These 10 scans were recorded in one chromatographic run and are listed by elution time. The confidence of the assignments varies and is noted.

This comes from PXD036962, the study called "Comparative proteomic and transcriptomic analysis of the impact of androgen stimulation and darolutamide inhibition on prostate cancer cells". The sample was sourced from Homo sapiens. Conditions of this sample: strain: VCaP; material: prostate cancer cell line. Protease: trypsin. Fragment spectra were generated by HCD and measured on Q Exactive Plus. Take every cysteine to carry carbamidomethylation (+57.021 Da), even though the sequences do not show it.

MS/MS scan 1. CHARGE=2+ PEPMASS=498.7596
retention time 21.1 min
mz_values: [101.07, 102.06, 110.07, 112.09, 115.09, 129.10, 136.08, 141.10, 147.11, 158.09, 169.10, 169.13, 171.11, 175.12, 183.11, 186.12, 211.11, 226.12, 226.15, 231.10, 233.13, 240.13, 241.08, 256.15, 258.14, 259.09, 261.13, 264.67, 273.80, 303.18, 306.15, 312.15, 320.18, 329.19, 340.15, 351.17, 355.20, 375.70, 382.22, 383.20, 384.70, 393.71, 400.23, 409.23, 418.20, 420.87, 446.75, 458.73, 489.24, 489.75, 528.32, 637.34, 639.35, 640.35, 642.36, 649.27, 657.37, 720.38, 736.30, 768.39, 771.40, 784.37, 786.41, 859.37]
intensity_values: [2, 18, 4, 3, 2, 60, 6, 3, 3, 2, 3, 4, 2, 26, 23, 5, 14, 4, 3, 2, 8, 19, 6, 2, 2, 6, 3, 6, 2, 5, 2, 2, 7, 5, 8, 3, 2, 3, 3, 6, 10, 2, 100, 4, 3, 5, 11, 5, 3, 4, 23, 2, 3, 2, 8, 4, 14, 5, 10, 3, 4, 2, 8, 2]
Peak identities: 175.12 [y1], 303.18 [y2], 400.23 [y3], 528.32 [y4], 264.67 [y4^2], 657.37 [y5], 329.19 [y5^2], 786.41 [y6], 393.71 [y6^2], 211.11 [b2], 340.15 [b3], 158.09 [y1-17], 382.22 [y3-18], 383.20 [y3-17], 256.15 [y4-17^2], 639.35 [y5-18], 320.18 [y5-18^2], 768.39 [y6-18], 384.70 [y6-18^2], 183.11 [a2], 312.15 [a3], 489.75 [prec-18^2], 226.12 [internal-PQ], 226.15 [internal-KP], 231.10 [internal-EE-28], 240.13 [internal-EK-18], 241.08 [internal-EE-18], 258.14 [internal-EK], 259.09 [internal-EE], 355.20 [internal-EKP], 101.07 [Imm-Q], 102.06 [Imm-E], 112.09 [Imm-R-17]
Proposed sequence: (-17.03)-QVEEKPQR (0.99)
Molecular formula: C42H69N13O15
Bonds covered: 6 of 7
Organism: Homo sapiens
Measured neutral mass: 995.505 Da
Residues whose order the peaks leave open: Q1-V2

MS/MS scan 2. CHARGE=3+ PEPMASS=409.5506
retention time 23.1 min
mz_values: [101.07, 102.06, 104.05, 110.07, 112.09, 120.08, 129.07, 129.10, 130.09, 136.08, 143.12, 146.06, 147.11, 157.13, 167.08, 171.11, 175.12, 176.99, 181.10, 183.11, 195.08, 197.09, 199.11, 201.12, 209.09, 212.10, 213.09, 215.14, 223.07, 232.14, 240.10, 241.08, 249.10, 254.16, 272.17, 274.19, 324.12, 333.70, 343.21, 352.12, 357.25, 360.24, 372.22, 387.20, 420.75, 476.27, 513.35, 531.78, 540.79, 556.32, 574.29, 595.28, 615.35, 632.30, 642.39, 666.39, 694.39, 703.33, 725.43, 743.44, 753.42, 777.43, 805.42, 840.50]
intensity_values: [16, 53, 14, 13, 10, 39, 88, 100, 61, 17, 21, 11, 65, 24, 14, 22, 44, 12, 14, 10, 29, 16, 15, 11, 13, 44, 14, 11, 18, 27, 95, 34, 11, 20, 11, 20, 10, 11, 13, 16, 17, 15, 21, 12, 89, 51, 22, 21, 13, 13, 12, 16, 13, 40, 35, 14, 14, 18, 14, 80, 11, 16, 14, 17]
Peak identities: 147.11 [y1], 357.25 [y3], 513.35 [y4], 642.39 [y5], 743.44 [y6], 372.22 [y6^2], 840.50 [y7], 420.75 [y7^2], 129.10 [y1-18], 130.09 [y1-17], 725.43 [y6-18], 476.27 [y8-18^2], 540.79 [y9-17^2], 240.10 [b2-18], 241.08 [b2-17], 102.06 [a1], 387.20 [internal-TER], 694.39 [internal-PTERPL], 101.07 [Imm-Q], 112.09 [Imm-R-17]
Proposed sequence: EQEPTERPLK (0.99)
Molecular formula: C52H87N15O19
Bonds covered: 6 of 9
Organism: Homo sapiens
Measured neutral mass: 1225.630 Da
Residues whose order the peaks leave open: E1-E3, P8-L9

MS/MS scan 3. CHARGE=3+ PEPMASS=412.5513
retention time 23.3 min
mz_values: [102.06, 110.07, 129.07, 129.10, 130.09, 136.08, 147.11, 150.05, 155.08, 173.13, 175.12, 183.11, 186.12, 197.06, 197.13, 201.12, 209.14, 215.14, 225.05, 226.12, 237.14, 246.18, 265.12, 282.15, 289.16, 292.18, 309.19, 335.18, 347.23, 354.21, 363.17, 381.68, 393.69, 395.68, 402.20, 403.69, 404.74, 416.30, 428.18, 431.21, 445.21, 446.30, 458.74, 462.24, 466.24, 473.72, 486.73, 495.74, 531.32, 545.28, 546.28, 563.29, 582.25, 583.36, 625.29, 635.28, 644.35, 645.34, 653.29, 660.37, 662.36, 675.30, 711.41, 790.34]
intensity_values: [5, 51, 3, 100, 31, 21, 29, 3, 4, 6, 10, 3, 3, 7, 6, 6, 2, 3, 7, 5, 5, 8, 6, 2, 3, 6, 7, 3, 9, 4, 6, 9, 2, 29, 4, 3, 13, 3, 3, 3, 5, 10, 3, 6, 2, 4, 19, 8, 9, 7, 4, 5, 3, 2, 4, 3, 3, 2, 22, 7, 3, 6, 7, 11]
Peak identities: none made
Proposed sequence: no reliable match
Measured neutral mass: 1234.632 Da

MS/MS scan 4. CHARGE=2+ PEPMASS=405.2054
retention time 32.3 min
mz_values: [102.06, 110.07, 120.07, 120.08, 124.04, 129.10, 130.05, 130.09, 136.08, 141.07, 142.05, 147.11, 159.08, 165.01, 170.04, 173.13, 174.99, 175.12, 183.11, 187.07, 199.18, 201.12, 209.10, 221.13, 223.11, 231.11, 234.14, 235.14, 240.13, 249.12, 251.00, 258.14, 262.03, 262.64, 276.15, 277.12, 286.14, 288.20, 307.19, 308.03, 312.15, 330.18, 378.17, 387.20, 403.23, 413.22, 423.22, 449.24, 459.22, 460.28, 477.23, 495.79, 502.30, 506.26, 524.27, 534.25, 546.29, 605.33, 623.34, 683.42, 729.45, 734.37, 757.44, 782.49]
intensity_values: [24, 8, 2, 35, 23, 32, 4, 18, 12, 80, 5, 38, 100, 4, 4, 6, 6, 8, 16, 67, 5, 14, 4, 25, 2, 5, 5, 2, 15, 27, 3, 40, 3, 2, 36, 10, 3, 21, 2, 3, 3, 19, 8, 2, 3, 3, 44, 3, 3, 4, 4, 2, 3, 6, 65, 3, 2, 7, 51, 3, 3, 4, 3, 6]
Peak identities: 147.11 [y1], 276.15 [y2], 423.22 [y3], 524.27 [y4], 262.64 [y4^2], 623.34 [y5], 187.07 [b2], 286.14 [b3], 534.25 [b5], 129.10 [y1-18], 130.09 [y1-17], 506.26 [y4-18], 605.33 [y5-18], 734.37 [y6-18], 159.08 [a2], 258.14 [a3], 173.13 [internal-VT-28], 183.11 [internal-VT-18], 201.12 [internal-VT], 221.13 [internal-TF-28], 231.11 [internal-TF-18], 249.12 [internal-TF], 277.12 [internal-FE], 378.17 [internal-TFE], 477.23 [internal-EVTF], 102.06 [Imm-E], 120.08 [Imm-F]
Proposed sequence: GEVTFEK (0.99)
Molecular formula: C36H56N8O13
Bonds covered: 5 of 6
Organism: Homo sapiens
Measured neutral mass: 808.396 Da
Residues whose order the peaks leave open: G1-E2

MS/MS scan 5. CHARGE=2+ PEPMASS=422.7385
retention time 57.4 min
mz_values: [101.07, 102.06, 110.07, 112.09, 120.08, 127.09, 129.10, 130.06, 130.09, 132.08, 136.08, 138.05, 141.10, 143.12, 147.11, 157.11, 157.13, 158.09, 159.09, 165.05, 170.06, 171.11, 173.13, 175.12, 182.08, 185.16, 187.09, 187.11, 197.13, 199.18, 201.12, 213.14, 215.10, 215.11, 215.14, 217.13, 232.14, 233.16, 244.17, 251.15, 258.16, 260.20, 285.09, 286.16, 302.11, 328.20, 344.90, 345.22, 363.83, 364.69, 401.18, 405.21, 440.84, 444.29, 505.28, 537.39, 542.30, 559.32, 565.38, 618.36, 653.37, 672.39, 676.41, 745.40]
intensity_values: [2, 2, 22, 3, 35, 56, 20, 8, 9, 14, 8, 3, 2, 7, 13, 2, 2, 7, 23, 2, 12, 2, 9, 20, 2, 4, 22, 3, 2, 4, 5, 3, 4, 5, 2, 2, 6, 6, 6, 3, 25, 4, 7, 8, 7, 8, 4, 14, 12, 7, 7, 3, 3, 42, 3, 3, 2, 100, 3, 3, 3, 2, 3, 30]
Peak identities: 175.12 [y1], 232.14 [y2], 345.22 [y3], 444.29 [y4], 559.32 [y5], 745.40 [y6], 286.16 [b2], 401.18 [b3], 157.11 [y1-18], 158.09 [y1-17], 215.11 [y2-17], 328.20 [y3-17], 542.30 [y5-17], 364.69 [y6-17^2], 258.16 [a2], 143.12 [internal-IG-28], 171.11 [internal-IG], 187.11 [internal-DV-28], 215.10 [internal-DV], 302.11 [internal-WD], 112.09 [Imm-R-17], 159.09 [Imm-W]
Proposed sequence: VWDVIGR (0.99)
Molecular formula: C39H61N11O10
Bonds covered: 6 of 6
Organism: Homo sapiens
Measured neutral mass: 843.462 Da
Residues whose order the peaks leave open: none

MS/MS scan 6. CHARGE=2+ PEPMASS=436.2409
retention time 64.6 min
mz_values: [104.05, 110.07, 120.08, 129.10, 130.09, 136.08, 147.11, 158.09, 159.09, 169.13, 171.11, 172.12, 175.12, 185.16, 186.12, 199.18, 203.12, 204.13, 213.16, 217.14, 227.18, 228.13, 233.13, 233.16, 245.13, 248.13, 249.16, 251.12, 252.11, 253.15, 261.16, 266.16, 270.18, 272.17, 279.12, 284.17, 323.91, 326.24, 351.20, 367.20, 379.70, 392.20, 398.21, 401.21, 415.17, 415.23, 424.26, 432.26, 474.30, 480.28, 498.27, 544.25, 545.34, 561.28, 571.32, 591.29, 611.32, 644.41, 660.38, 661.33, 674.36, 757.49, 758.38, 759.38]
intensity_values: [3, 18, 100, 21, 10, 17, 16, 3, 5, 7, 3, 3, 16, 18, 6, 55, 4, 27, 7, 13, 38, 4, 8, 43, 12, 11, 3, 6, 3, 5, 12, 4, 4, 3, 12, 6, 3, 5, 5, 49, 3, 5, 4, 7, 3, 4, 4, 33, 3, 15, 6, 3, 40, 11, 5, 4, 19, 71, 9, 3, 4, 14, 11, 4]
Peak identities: 147.11 [y1], 204.13 [y2], 367.20 [y3], 480.28 [y4], 611.32 [y5], 758.38 [y6], 379.70 [y6^2], 261.16 [b2], 392.20 [b3], 129.10 [y1-18], 130.09 [y1-17], 186.12 [y2-18], 233.16 [a2], 104.05 [Imm-M], 120.08 [Imm-F], 136.08 [Imm-Y]
Proposed sequence: LFMIYGK (0.99)
Molecular formula: C43H66N8O9S
Bonds covered: 6 of 6
Organism: Homo sapiens
Measured neutral mass: 870.467 Da
Residues whose order the peaks leave open: none

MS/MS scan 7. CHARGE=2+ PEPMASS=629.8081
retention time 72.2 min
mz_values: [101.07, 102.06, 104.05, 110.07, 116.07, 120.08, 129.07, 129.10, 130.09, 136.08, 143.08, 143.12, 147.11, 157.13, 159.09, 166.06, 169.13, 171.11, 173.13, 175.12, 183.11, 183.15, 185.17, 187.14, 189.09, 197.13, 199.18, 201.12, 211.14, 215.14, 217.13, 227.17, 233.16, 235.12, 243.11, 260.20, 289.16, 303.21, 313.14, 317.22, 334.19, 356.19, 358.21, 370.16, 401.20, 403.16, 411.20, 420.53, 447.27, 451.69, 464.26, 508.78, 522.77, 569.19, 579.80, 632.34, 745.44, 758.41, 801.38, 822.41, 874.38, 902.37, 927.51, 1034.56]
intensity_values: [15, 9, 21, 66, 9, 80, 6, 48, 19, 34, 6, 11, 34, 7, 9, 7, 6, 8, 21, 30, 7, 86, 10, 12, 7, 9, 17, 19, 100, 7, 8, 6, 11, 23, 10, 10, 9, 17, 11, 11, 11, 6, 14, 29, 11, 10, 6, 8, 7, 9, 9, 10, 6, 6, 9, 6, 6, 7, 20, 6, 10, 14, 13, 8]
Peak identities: none made
Proposed sequence: no peptide assigned
Measured neutral mass: 1257.602 Da

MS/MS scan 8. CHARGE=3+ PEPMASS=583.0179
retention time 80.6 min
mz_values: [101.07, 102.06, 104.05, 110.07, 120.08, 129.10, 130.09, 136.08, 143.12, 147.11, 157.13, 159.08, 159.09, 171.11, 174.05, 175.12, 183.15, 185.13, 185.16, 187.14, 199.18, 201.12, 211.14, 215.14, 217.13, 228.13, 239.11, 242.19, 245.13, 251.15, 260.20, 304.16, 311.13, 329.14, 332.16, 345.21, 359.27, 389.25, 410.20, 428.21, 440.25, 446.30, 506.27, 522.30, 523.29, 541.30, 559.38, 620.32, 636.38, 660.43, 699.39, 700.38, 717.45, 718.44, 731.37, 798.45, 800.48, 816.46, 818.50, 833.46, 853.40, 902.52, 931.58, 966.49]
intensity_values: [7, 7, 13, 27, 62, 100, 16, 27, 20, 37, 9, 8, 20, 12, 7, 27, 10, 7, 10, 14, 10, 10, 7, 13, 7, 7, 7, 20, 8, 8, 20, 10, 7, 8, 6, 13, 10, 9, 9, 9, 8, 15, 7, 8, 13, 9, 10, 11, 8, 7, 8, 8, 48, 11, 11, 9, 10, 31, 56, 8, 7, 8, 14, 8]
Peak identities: 147.11 [y1], 260.20 [y2], 359.27 [y3], 446.30 [y4], 559.38 [y5], 660.43 [y6], 717.45 [y7], 818.50 [y8], 931.58 [y9], 242.19 [b2], 389.25 [b3], 816.46 [b8], 129.10 [y1-18], 130.09 [y1-17], 215.14 [y4-17^2], 800.48 [y8-18], 699.39 [b7-18], 798.45 [b8-18], 159.08 [internal-TG], 201.12 [internal-LS], 217.13 [internal-FP-28], 245.13 [internal-FP], 329.14 [internal-PSGS], 332.16 [internal-FPS], 428.21 [internal-PSGSV], 541.30 [internal-PSGSVL], 120.08 [Imm-F]
Proposed sequence: LKFPSGSVLTGTLSVLK (0.99)
Molecular formula: C81H139N19O23
Bonds covered: 11 of 16
Organism: Homo sapiens
Measured neutral mass: 1746.032 Da
Residues whose order the peaks leave open: L1-K2, P4-V8

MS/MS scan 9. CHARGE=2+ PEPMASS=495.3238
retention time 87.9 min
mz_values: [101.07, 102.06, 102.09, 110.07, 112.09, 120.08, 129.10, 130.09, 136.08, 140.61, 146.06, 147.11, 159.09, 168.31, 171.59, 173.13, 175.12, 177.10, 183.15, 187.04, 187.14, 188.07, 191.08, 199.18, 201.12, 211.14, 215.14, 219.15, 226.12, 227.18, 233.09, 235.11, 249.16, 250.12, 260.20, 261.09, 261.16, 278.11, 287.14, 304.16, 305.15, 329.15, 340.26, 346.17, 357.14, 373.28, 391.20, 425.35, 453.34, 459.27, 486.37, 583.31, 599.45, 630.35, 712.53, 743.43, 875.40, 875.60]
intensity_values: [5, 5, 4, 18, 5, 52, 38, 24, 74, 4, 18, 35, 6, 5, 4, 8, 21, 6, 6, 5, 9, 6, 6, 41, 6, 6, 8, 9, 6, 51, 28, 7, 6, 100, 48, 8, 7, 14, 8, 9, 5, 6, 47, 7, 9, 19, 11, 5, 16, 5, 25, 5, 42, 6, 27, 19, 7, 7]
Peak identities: 147.11 [y1], 260.20 [y2], 373.28 [y3], 486.37 [y4], 599.45 [y5], 712.53 [y6], 875.60 [y7], 278.11 [b2], 391.20 [b3], 129.10 [y1-18], 130.09 [y1-17], 261.09 [b2-17], 250.12 [a2], 199.18 [internal-LL-28], 227.18 [internal-LL], 340.26 [internal-LLL], 453.34 [internal-LLLL], 136.08 [Imm-Y]
Proposed sequence: NYLLLLLK (0.99)
Molecular formula: C49H84N10O11
Bonds covered: 7 of 7
Organism: Homo sapiens
Measured neutral mass: 988.633 Da
Residues whose order the peaks leave open: none

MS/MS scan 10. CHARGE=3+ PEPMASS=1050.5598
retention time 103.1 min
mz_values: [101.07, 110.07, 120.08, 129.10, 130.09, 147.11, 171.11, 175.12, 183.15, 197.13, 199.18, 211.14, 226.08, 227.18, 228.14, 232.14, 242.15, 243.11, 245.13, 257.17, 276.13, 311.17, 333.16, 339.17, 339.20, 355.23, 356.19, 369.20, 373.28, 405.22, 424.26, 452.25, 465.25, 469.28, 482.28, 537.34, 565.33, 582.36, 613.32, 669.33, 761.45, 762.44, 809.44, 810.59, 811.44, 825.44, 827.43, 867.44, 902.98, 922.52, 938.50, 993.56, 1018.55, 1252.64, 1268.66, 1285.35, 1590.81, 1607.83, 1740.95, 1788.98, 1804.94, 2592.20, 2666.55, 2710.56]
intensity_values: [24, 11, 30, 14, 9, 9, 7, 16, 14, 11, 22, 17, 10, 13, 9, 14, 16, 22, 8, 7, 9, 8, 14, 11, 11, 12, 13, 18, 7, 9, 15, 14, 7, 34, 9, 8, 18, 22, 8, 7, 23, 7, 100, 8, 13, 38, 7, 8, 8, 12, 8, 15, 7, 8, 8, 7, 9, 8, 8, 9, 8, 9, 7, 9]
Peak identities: none made
Proposed sequence: unknown
Measured neutral mass: 3148.658 Da